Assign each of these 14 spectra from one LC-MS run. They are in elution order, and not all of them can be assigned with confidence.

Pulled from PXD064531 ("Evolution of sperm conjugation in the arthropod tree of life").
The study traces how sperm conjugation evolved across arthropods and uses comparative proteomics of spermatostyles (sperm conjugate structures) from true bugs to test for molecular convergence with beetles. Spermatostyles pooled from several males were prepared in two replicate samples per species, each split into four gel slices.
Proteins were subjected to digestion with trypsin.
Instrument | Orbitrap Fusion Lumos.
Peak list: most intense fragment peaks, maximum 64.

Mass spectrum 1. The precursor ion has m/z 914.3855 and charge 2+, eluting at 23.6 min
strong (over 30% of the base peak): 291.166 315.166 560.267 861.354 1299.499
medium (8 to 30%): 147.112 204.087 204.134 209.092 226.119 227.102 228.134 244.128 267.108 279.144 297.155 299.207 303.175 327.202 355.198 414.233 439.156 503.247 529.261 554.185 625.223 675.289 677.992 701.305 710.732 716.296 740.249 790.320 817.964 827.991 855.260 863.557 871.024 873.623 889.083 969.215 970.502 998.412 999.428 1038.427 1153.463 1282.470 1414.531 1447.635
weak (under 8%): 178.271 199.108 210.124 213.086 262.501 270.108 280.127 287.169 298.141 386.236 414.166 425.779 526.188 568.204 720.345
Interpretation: none found

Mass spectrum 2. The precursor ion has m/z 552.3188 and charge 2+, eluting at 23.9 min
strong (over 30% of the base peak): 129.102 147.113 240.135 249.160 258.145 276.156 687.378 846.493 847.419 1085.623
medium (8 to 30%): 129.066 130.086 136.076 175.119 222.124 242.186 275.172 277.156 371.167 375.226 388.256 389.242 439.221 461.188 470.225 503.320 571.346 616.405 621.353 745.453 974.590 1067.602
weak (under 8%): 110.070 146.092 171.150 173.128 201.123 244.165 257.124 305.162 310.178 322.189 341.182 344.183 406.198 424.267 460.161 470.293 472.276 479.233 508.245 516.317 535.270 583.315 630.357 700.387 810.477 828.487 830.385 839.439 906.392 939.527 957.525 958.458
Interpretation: no reliable match

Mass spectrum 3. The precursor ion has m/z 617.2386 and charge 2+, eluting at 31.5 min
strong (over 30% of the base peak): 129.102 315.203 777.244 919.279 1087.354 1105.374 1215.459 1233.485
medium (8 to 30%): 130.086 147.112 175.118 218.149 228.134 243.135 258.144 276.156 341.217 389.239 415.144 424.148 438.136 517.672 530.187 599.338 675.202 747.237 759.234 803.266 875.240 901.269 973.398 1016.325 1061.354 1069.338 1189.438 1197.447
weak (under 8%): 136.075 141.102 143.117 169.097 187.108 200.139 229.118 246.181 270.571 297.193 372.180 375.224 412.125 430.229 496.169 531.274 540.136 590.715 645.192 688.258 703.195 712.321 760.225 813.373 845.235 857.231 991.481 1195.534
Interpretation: GGSGQDYTDPAK and a calcium ion in place of two protons (+37.947 Da), position not fixed by the fragments
Est. probability: 90%
Peaks accounted for: y(1)-H2O (129.102) | y(1)-NH3 (130.086) | Y immonium (136.075) | y(1) (147.112) | y(2)-H2O (200.139) | y(2) (218.149) | y(3)-H2O (297.193) | y(3) (315.203) | y(4) (430.229) | y(5) (531.274) | b(6) (540.136) | a(7) (675.202) | b(7) (703.195) | b(9)-H2O (901.269) | b(9) (919.279) | b(10) (1016.325) | b(11)-H2O (1069.338) | b(11) (1087.354)

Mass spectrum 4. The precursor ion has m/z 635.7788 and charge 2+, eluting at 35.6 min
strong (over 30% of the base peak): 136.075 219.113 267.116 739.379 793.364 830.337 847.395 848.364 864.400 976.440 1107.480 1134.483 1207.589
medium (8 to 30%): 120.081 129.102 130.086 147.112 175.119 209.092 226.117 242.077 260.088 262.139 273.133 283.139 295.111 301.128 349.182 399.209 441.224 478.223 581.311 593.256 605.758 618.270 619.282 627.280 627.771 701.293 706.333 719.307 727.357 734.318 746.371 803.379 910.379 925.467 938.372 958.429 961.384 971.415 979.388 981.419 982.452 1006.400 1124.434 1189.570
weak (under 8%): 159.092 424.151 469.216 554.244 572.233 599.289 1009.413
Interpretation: no confident match

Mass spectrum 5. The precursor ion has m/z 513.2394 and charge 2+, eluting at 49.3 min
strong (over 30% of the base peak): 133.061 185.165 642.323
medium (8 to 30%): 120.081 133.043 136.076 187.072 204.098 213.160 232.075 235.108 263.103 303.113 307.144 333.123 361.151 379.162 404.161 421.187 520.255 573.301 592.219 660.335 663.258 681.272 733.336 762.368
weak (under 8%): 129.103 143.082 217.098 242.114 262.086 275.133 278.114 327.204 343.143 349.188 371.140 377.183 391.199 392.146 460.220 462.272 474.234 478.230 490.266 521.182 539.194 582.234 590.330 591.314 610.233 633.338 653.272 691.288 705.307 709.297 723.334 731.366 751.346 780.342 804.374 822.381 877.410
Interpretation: FDEIVNC[Carbamidomethyl]K picked at isotope +1
Est. probability: 90%
Explained intensity: 19%; Residues the ladder does not order: C7-K8
Peaks accounted for: F immonium (120.081) | y(1)-H2O (129.103) | C(cam) immonium (133.043) | a(2) (235.108) | b(2) (263.103) | y(2) (307.144) | b(3) (392.146) | y(3)-NH3 (404.161) | y(3) (421.187) | y(4) (520.255) | y(5) (633.338) | y(7) (877.410)

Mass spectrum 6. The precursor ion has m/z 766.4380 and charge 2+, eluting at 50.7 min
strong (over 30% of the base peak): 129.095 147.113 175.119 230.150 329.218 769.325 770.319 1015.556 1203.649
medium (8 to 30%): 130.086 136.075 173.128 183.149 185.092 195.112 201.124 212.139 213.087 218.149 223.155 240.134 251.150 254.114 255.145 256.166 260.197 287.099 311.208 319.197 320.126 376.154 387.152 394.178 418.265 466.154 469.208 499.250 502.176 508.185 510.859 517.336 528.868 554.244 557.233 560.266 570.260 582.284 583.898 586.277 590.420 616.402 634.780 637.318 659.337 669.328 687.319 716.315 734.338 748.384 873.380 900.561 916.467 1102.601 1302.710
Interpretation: TKVTSN[Deamidated]GNIVVVTAK
Est. probability: 95%
Explained intensity: 39%; Residues the ladder does not order: T1-K2, S5-N6, G7-I9
Peaks accounted for: y(1)-NH3 (130.086) | y(1) (147.113) | y(2)-NH3 (201.124) | b(2)-H2O (212.139) | y(2) (218.149) | b(2) (230.150) | int N[Deamidated]GN (287.099) | b(3)-H2O (311.208) | y(3) (319.197) | b(3) (329.218) | y(4) (418.265) | y(5) (517.336) | y(6) (616.402) | y(9) (900.561) | b(9) (916.467) | b(10) (1015.556) | y(11) (1102.601) | y(12) (1203.649) | y(13) (1302.710)

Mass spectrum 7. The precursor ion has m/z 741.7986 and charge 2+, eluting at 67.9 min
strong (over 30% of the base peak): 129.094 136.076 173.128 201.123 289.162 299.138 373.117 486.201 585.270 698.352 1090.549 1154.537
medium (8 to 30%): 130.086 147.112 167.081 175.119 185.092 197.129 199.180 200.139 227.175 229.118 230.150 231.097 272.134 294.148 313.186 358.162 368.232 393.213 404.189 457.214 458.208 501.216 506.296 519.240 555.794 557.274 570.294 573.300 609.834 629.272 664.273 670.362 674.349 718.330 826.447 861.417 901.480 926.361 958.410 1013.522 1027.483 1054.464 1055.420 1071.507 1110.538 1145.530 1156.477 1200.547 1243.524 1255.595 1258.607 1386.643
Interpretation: YYTEFDMEN[Deamidated]NR
Est. probability: 99%
Explained intensity: 23%; Residues the ladder does not order: F5-D6, M7-E8
Peaks accounted for: Y immonium (136.076) | y(1) (175.119) | y(2)-NH3 (272.134) | y(2) (289.162) | a(2) (299.138) | y(3) (404.189) | y(5) (664.273) | y(7) (926.361) | y(8) (1055.420) | y(9) (1156.477)

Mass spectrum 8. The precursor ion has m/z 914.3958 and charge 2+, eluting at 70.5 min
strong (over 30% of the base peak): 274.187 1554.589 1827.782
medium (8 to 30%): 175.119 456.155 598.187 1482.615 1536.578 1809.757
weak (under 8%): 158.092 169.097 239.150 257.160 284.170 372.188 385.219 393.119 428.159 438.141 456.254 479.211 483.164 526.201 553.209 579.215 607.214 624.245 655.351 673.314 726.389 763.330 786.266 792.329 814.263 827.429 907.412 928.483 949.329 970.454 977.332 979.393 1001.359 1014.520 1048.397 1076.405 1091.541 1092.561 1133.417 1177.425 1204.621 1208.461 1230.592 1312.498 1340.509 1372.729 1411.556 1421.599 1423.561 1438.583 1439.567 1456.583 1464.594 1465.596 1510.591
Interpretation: none found

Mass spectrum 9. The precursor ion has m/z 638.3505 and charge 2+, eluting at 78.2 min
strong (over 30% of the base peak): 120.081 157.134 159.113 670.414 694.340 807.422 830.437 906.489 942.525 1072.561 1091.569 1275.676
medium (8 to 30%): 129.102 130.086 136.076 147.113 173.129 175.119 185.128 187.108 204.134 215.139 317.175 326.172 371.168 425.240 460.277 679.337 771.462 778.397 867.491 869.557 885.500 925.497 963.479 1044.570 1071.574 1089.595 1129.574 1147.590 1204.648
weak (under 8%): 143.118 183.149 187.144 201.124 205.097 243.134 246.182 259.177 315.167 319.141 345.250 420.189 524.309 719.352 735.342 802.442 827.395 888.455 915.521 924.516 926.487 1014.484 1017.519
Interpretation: ALGQVLPELEGK with a sodium ion in place of a proton (+21.982 Da) (unlocalised)
Est. probability: 90%
Peaks accounted for: y(1)-H2O (129.102) | y(1)-NH3 (130.086) | y(1) (147.113) | a(2) (157.134) | b(2) (185.128) | y(2)-NH3 (187.108) | y(2) (204.134) | y(3)-H2O (315.167) | y(6) (694.340) | a(8) (802.442) | y(7) (807.422) | b(8) (830.437) | y(8) (906.489) | b(9)-NH3 (926.487) | y(9)-NH3 (1017.519) | a(10) (1044.570) | b(10) (1072.561) | y(10) (1091.569) | b(11) (1129.574) | y(11) (1204.648)

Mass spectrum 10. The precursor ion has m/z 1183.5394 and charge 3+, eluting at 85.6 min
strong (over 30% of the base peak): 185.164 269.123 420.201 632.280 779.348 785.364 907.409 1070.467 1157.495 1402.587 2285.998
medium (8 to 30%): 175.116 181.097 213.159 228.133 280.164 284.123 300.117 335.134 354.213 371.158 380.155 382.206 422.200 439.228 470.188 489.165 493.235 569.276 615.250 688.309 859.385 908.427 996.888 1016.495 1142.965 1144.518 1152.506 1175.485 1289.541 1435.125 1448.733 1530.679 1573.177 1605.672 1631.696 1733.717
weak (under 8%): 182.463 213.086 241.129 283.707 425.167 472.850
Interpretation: IVQPGNLGFSGEPM[Oxidation]EDKTTQNMSYQFPDMNR picked at isotope +1
Est. probability: 85%
Runners-up: anything else, 15%
Explained intensity: 55%; Residues the ladder does not order: I1-V2, Q3-K17, T19-Q20, N21-M22, P27-D28, M29-N30
Peaks accounted for: y(1) (175.116) | a(2) (185.164) | int PD (213.086) | b(2) (213.159) | int VQ (228.133) | int PGN (269.123) | int GEP (284.123) | int VQPG (382.206) | y(3) (420.201) | int PGNLG (439.228) | int PM[Oxidation]ED (489.165) | y(5)-NH3 (615.250) | y(5) (632.280) | y(6) (779.348) | y(7) (907.409) | b(17)^2 (908.427) | y(8) (1070.467) | y(9) (1157.495) | y(11) (1402.587) | y(13) (1631.696)

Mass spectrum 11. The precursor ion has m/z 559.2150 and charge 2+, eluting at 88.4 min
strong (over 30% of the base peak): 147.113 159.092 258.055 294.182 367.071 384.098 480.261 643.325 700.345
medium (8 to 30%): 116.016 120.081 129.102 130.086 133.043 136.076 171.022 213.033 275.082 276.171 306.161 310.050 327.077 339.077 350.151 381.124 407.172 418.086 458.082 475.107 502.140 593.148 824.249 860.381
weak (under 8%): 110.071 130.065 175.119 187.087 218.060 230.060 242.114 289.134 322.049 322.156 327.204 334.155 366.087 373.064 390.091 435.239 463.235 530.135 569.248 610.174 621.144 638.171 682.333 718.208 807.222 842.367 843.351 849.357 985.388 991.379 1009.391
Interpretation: C[Carbamidomethyl]N[Ammonia-loss]C[Carbamidomethyl]GYWFK
Est. probability: 90%
Explained intensity: 69%; Residues the ladder does not order: C1-N2
Peaks accounted for: F immonium (120.081) | y(1)-H2O (129.102) | y(1)-NH3 (130.086) | a(1) (133.043) | Y immonium (136.076) | y(1) (147.113) | W immonium (159.092) | int C[Carbamidomethyl]G (218.060) | a(2) (230.060) | b(2) (258.055) | y(2)-H2O (276.171) | y(2) (294.182) | int WF-CO (306.161) | int YW-CO (322.156) | int WF (334.155) | int YW (350.151) | int C[Carbamidomethyl]GY (381.124) | a(3) (390.091) | int GYW (407.172) | b(3) (418.086) | b(4)-NH3 (458.082) | y(3)-NH3 (463.235) | b(4) (475.107) | y(3) (480.261) | a(5) (610.174) | b(5)-NH3 (621.144) | b(5) (638.171) | y(4) (643.325) | y(5) (700.345) | b(6)-NH3 (807.222) | b(6) (824.249) | y(6)-NH3 (843.351) | y(6) (860.381)

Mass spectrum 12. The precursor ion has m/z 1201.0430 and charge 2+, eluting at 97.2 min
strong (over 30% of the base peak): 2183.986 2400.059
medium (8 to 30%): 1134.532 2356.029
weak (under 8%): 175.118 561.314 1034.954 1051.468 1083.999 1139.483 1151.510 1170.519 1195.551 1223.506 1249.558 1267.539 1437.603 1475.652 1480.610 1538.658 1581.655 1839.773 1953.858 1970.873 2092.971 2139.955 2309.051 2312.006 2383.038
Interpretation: TDVNPYITPEDNAVC[Carbamidomethyl]ELIC[Carbamidomethyl]R + a sodium ion in place of a proton (+21.982 Da) (site open)
Est. probability: 40%
Runners-up: anything else, 60%
Peaks accounted for: y(1) (175.118) | y(4) (561.314) | y(17)-NH3^2 (1034.954) | y(18)-H2O^2 (1083.999) | y(9) (1134.532) | y(10) (1249.558) | b(11) (1267.539) | y(12)-NH3 (1480.610) | y(13)-NH3 (1581.655)

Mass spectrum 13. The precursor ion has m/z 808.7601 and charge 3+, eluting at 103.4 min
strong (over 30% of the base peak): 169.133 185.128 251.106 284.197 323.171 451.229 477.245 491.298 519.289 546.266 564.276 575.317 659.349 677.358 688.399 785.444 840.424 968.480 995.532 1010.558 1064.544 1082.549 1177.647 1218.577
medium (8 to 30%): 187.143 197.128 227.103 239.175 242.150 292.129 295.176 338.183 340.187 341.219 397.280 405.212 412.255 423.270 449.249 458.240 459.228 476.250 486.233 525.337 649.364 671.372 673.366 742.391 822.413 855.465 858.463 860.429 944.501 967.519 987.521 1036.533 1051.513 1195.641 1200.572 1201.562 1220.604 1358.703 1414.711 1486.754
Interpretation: LAVIQYPPQPVPELHSIYQTM
Est. probability: 90%
Explained intensity: 49%; Residues the ladder does not order: L1-A2, P8-Q9, P10-V11, P12-Q19, T20-M21
Peaks accounted for: b(2) (185.128) | y(2) (251.106) | b(3) (284.197) | int PPQ (323.171) | int LHS (338.183) | int PEL (340.187) | int VIQ (341.219) | b(4) (397.280) | int IQY (405.212) | int AVIQ (412.255) | int PELH (477.245) | int QYPP (486.233) | int PPQPV (519.289) | b(5) (525.337) | int PELHS (564.276) | b(6)-NH3 (671.372) | int PVPELH (673.366) | int PELHSI (677.358) | b(6) (688.399) | b(7) (785.444) | y(15)-NH3^2 (860.429) | b(9) (1010.558) | y(10)-H2O (1200.572) | y(10)-NH3 (1201.562) | y(10) (1218.577) | y(12) (1414.711)

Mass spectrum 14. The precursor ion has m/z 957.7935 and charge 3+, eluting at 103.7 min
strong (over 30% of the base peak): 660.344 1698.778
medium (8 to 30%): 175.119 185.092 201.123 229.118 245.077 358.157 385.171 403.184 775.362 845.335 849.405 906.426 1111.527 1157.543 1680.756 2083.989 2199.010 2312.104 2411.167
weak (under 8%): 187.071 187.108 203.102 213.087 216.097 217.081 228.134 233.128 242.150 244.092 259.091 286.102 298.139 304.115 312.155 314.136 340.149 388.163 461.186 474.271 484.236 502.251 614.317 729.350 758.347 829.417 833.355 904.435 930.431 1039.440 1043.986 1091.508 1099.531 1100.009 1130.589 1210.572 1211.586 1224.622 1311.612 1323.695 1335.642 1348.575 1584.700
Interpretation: TTEEVLNC[Carbamidomethyl]ILPPREWEEN[Deamidated]GELWR
Est. probability: 90%
Explained intensity: 59%; Residues the ladder does not order: N7-I9, P11-R13, E14-E17, G19-W22
Peaks accounted for: y(1) (175.119) | b(2)-H2O (185.092) | int GE (187.071) | int EV-CO (201.123) | b(2) (203.102) | int EN[Deamidated]-CO (217.081) | int LN (228.134) | int EV (229.118) | int EN[Deamidated] (245.077) | int EE (259.091) | b(3)-H2O (314.136) | int EEV-H2O (340.149) | int EEV (358.157) | int LNC[Carbamidomethyl] (388.163) | b(4) (461.186) | y(5) (660.344) | y(6)-NH3 (758.347) | y(6) (775.362) | y(14)^2 (906.426) | y(17)-NH3^2 (1091.508) | y(17)^2 (1100.009) | y(10) (1348.575) | y(12)-NH3 (1584.700) | y(13)-H2O (1680.756) | y(13) (1698.778) | y(17) (2199.010) | y(18) (2312.104) | y(19) (2411.167)